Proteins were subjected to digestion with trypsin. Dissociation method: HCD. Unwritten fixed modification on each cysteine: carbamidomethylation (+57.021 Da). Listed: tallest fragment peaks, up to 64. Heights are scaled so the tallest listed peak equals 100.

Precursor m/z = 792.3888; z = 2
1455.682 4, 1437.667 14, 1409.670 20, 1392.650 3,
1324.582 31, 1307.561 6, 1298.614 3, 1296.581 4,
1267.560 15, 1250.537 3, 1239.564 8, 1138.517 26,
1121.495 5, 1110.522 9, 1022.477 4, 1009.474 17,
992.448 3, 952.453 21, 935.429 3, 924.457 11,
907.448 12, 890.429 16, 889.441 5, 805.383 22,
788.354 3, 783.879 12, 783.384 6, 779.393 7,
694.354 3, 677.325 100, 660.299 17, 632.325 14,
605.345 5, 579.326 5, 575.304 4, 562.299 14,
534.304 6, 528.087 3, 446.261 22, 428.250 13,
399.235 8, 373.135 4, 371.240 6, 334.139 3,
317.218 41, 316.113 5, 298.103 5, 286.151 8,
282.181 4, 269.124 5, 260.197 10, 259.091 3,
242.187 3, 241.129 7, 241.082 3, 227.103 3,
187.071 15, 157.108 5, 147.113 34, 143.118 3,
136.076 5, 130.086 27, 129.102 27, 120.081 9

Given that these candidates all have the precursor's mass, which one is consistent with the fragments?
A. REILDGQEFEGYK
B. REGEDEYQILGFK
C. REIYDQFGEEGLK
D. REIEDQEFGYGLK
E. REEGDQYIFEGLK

Pick C, REIYDQFGEEGLK. Compare the matched b and y ions: 5 for A, 4 for B, 20 for C, 9 for D and 10 for E.

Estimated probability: 0.99
Peak labels:
| m/z | ion |
|---|---|
| 120.081 | imm. F |
| 129.102 | y1-H2O+ |
| 130.086 | y1-NH3+ |
| 136.076 | imm. Y |
| 147.113 | y1+ |
| 187.071 | internal-GE |
| 241.082 | internal-EE-H2O |
| 242.187 | y2-H2O+ |
| 259.091 | internal-EE |
| 260.197 | y2+ |
| 269.124 | b2-NH3+ |
| 286.151 | b2+ |
| 298.103 | internal-GEE-H2O |
| 316.113 | internal-GEE |
| 317.218 | y3+ |
| 334.139 | internal-FGE |
| 371.240 | a3+ |
| 373.135 | internal-GEEG |
| 399.235 | b3+ |
| 428.250 | y4-H2O+ |
| 446.261 | y4+ |
| 534.304 | a4+ |
| 562.299 | b4+ |
| 575.304 | y5+ |
| 632.325 | y6+ |
| 660.299 | b5-NH3+ |
| 677.325 | b5+ |
| 779.393 | y7+ |
| 783.384 | p-H2O++ |
| 783.879 | p-NH3++ |
| 788.354 | b6-NH3+ |
| 805.383 | b6+ |
| 889.441 | y8-H2O+ |
| 890.429 | y8-NH3+ |
| 907.448 | y8+ |
| 924.457 | a7+ |
| 935.429 | b7-NH3+ |
| 952.453 | b7+ |
| 992.448 | b8-NH3+ |
| 1009.474 | b8+ |
| 1022.477 | y9+ |
| 1110.522 | a9+ |
| 1121.495 | b9-NH3+ |
| 1138.517 | b9+ |
| 1239.564 | a10+ |
| 1250.537 | b10-NH3+ |
| 1267.560 | b10+ |
| 1296.581 | a11+ |
| 1307.561 | b11-NH3+ |
| 1324.582 | b11+ |
| 1409.670 | y12-H2O+ |
| 1437.667 | b12+ |